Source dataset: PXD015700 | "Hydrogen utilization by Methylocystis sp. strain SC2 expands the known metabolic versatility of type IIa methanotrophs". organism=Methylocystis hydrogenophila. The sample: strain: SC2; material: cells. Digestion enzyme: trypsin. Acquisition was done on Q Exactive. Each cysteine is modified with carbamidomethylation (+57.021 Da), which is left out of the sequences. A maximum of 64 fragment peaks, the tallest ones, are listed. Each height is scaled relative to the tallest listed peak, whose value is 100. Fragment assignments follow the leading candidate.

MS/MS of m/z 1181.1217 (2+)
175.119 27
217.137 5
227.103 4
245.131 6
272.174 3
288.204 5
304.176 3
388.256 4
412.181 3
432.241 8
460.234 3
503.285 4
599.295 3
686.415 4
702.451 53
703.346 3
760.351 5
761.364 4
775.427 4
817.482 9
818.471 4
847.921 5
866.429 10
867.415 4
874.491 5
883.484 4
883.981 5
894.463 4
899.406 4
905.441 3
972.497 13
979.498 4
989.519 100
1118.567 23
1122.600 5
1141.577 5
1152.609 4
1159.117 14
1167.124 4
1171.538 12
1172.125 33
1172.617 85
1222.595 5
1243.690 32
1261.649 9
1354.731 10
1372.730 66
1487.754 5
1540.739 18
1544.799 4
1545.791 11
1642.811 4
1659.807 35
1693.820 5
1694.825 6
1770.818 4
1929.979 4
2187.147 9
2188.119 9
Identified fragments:
| m/z | ion |
|---|---|
| 989.52 | b8 |
| 1172.62 | prec-17^2+ |
| 1372.73 | y12 |
| 702.45 | y6 |
| 1659.81 | b14 |
| 1172.13 | prec-18^2+ |
| 1243.69 | y11 |
| 175.12 | y1 |
| 1118.57 | b9 |
| 972.50 | b8-17 |
| 1354.73 | y12-18 |
| 817.48 | y7 |
| 2188.12 | y19-17 |
| 2187.15 | b19 |
| 432.24 | b3 |
| 288.20 | y2 |
| 874.49 | b7 |
| 1487.75 | y13 |
| 227.10 | EP internal |
| 1544.80 | b13 |
| 775.43 | b6 |
| 304.18 | b2 |
| 599.30 | b10-18^2+ |
Match: RFQPVFVDEPTVEDTISILR
Estimated confidence: 99%
Molecular formula: C107H169N27O33; Theoretical neutral mass: 2360.2376 Da; Precursor error: -3.7 ppm; Bonds covered: 10 of 19; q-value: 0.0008; Measured neutral mass: 2360.229 Da; Residues whose order the peaks leave open: R1-F2, P4-F6, P10-E13, T15-I18